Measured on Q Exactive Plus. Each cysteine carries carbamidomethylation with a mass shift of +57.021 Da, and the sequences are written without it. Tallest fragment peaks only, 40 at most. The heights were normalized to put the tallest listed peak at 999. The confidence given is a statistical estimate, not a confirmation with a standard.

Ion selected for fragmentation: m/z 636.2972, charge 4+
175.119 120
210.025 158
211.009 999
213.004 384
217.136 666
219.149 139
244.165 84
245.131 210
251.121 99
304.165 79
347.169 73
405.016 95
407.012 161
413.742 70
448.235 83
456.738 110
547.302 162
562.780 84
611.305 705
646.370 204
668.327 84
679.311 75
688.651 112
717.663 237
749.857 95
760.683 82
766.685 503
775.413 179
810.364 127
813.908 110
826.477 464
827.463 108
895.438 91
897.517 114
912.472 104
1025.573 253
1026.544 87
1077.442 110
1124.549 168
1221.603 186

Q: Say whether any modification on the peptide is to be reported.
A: None.

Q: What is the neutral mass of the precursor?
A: Take the m/z, subtract 1.00728, multiply what remains by 4, and you get 2541.160 Da.

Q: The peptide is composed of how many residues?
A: The peptide has 21 residues.

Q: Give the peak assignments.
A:
| m/z | ion |
|---|---|
| 175.12 | y1 |
| 448.24 | y4 |
| 547.30 | y5 |
| 646.37 | y6 |
| 775.41 | y7 |
| 912.47 | y8 |
| 456.74 | y8(2+) |
| 1124.55 | y10 |
| 562.78 | y10(2+) |
| 1221.60 | y11 |
| 611.31 | y11(2+) |
| 668.33 | y12(2+) |
| 749.86 | y13(2+) |
| 813.91 | y14(2+) |
| 895.44 | y15(2+) |
| 688.65 | y17(3+) |
| 717.66 | y18(3+) |
| 766.69 | y19(3+) |
| 810.36 | y20(3+) |
| 245.13 | b2 |
| 217.14 | a2 |

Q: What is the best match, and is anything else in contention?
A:
1. LMFSNCYKYNPPDHEVVAMAR 99%